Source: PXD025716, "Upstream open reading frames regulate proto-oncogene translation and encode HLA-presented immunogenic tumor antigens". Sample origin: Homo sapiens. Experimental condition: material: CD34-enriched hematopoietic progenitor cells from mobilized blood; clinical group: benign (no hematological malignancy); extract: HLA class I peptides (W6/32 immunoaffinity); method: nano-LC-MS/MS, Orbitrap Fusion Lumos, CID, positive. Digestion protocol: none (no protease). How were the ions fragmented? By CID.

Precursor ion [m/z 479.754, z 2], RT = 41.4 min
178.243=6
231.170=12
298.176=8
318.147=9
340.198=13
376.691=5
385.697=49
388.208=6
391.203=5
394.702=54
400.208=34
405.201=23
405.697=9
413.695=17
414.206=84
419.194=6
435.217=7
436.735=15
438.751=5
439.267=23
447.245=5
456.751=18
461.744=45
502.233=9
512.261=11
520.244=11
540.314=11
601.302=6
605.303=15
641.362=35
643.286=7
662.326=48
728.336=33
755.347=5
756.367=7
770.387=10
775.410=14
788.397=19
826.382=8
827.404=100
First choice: GLM[+15.9949]TTVHAI (firm, 99%)
PTMs: oxidation on M3
Elemental formula: C41H71N11O13S
Matched intensity: 59%
Observed mass: 957.493 Da
Matched peaks: b3 = 318.147 | y3 = 340.198 | y7-H2O++ = 385.697 | a4 = 391.203 | y7++ = 394.702 | b8-H2O++ = 405.201 | b8++ = 414.206 | b4 = 419.194 | y4 = 439.267 | b5-H2O = 502.233 | b5 = 520.244 | y5 = 540.314 | b6-H2O = 601.302 | y6 = 641.362 | b7 = 756.367 | y7-H2O = 770.387 | y7 = 788.397 | b8 = 827.404